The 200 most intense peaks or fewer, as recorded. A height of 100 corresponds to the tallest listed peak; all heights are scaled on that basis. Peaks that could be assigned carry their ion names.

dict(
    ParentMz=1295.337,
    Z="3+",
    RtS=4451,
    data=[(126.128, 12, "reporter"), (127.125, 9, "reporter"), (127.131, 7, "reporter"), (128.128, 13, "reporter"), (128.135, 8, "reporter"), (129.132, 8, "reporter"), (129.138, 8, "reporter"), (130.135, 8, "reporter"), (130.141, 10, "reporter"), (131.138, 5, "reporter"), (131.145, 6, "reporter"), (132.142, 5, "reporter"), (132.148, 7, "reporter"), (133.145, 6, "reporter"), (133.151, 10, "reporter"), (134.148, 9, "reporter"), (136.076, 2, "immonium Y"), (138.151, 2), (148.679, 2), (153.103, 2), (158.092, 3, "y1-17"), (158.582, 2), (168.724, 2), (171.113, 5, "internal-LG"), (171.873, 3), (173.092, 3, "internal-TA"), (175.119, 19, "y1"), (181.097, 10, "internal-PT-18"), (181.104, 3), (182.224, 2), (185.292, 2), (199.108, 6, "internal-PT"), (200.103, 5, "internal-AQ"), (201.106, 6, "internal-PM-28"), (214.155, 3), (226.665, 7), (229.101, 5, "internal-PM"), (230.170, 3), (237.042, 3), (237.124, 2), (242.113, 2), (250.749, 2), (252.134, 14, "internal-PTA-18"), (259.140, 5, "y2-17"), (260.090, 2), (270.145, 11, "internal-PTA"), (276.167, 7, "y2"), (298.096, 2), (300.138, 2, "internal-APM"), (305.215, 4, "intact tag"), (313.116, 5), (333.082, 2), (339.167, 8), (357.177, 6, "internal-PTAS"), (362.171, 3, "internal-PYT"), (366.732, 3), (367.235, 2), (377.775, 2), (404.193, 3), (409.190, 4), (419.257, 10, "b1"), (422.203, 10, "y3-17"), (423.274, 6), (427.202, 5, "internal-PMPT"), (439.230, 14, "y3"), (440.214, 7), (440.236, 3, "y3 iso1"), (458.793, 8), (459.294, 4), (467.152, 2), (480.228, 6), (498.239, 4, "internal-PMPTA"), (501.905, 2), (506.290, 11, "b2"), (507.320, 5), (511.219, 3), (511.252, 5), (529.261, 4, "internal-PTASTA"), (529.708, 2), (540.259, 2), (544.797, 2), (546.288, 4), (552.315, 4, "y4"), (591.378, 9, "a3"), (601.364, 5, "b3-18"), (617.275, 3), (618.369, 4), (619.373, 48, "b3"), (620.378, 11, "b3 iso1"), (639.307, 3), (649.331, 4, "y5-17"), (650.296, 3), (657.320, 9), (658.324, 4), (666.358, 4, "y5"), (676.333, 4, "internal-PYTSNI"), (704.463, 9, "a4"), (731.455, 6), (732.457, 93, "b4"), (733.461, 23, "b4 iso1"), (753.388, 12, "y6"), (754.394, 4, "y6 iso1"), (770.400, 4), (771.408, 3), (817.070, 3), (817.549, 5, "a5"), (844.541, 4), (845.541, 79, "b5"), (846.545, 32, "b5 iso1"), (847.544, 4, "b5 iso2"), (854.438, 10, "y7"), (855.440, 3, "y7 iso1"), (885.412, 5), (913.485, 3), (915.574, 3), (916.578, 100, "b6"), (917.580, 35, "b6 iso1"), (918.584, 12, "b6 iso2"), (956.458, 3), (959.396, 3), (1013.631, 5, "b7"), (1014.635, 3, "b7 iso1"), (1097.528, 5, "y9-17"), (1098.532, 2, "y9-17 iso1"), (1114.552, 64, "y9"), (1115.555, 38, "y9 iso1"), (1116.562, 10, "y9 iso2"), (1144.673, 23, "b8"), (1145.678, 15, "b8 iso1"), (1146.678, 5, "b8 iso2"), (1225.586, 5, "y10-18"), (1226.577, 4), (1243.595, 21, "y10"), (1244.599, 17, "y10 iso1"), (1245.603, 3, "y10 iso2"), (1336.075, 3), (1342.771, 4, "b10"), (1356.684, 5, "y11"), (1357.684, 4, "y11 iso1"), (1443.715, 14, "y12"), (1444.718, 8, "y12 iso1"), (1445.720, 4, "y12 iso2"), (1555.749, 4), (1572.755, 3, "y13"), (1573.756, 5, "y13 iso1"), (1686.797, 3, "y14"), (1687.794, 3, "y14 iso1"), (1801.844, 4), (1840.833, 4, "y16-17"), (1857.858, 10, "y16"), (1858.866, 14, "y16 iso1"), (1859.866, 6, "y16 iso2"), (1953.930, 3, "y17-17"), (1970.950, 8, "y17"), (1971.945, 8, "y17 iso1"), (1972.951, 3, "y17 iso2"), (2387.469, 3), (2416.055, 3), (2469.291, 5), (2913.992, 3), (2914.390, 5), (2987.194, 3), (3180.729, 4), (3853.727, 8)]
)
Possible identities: {"[TMTpro]-NSLLIAPMPTASTAQILGNNESIEPYTSNIYTR": "high"}
Modified residues: a TMTpro tag on the N-terminus | Molecular formula: C164[13C]7H276N42[15N]2O56S | Monoisotopic mass: 3882.9998 Da | Intensity explained: 82% | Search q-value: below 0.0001 | Protein: Ribonucleoside-diphosphate reductase large subunit (RRM1, P23921) | Location: 595-627 | Neutral mass: 3882.989 Da | Order taken from the database: P9-T10, A11-I16, G18-N19, P25-Y26

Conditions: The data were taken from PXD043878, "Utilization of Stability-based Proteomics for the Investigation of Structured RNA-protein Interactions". Taxon: Homo sapiens. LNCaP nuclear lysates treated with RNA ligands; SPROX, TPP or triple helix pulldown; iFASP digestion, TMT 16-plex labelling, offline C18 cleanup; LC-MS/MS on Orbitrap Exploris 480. Conditions of this sample: strain: LNCaP; material: nuclear lysate. Protease for the digest: trypsin. These are HCD spectra acquired on Orbitrap Exploris 480.